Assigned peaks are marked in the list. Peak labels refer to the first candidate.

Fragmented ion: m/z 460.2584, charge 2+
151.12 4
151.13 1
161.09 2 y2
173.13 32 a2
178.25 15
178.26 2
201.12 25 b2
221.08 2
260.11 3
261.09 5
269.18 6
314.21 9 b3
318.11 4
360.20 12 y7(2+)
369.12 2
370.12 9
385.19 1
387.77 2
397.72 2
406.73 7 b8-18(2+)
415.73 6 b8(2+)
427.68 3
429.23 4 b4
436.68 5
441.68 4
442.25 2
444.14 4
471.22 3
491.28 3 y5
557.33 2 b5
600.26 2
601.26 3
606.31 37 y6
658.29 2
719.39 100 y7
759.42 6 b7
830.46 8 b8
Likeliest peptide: SLIDKTTAA
Conf.: very strong
PTMs: none | Elemental formula: C39H70N10O15 | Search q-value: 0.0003 | Neutral mass: 918.502 Da | Order taken from the database: S1-L2

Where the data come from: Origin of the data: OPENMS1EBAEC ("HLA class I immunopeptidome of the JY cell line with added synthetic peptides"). The sample derives from Homo sapiens. Recorded for this sample: strain: JY cell line. Prep note: protease digestion skipped. MS/MS fragmentation: CID.